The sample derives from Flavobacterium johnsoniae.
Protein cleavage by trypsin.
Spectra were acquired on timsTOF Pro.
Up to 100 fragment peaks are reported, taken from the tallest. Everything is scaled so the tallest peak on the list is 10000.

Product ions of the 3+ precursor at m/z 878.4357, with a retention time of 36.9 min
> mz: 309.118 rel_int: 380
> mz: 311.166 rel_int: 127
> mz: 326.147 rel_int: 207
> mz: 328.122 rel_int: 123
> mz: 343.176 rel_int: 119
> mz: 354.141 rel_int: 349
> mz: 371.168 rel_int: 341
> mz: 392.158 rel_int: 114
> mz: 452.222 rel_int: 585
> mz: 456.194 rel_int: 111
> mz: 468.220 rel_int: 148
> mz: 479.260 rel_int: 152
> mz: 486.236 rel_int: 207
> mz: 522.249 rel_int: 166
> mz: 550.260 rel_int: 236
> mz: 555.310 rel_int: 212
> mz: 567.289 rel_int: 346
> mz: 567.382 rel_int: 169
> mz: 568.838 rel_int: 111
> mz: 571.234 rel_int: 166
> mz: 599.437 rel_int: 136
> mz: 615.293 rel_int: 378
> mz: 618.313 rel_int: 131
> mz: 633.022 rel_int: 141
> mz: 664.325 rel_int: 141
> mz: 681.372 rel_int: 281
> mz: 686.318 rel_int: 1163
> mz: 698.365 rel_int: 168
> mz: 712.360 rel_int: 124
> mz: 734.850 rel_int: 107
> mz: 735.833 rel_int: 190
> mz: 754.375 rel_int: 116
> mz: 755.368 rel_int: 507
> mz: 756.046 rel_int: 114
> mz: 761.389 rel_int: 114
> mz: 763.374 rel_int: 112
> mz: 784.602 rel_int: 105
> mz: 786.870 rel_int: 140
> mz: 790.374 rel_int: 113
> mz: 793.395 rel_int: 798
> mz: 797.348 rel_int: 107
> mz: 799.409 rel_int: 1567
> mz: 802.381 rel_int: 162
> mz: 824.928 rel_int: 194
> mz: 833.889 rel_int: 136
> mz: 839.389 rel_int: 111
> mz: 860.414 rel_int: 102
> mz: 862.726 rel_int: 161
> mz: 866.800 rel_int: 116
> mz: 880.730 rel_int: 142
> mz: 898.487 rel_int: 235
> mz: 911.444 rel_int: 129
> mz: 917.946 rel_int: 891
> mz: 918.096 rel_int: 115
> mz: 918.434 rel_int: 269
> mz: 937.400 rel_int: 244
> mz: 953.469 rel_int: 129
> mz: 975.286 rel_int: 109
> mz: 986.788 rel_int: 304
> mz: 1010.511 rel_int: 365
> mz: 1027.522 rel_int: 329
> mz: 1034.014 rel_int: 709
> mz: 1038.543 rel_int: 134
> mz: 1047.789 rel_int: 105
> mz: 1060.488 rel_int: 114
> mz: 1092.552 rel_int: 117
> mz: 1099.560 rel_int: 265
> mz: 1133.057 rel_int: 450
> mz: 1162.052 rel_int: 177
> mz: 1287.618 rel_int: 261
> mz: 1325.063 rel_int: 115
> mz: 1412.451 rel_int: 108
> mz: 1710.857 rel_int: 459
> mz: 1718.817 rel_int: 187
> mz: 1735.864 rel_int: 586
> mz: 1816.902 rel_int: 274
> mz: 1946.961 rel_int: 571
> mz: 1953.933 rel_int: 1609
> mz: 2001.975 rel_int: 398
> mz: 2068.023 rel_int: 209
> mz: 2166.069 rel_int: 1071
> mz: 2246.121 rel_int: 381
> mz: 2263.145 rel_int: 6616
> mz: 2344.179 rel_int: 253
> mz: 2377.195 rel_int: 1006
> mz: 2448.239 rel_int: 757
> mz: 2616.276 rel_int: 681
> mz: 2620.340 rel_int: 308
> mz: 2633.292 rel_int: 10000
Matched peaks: {"452.222": "y3 +YNR", "615.293": "y4 +Y", "686.318": "y5 +A", "799.409": "y6 +L", "898.487": "y7 +V", "1027.522": "y8 +E", "734.850": "y13^2", "1710.857": "y15 +NK", "1953.933": "y17 +NE", "1034.014": "y18^2 +I", "2166.069": "y19 +V", "2263.145": "y20 +P", "2377.195": "y21 +N", "2448.239": "y22 +A", "371.168": "b4", "468.220": "b5 +P", "567.289": "b6 +V", "917.946": "b18^2", "1010.511": "y8-NH3", "911.444": "y16-H2O^2", "2246.121": "y20-NH3", "354.141": "b4-NH3", "550.260": "b6-NH3", "1718.817": "b17-NH3", "1816.902": "b18-H2O", "2001.975": "b20-NH3", "2633.292": "p", "571.234": "int(PSDAAE)"}
Top hit: ANANPVINENKPSDAAEVLAYYNR, probability 99%
Monoisotopic mass: 2632.2881 Da
Error: -1.1 ppm
Backbone bonds with an ion: 14 of 23
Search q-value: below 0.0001
Protein match: DUF2723 domain-containing protein (SAMN05444388_101302, A0A1M6RAS5)
Residues: 314-337
Protein's organism: Flavobacterium johnsoniae
Neutral mass: 2632.285 Da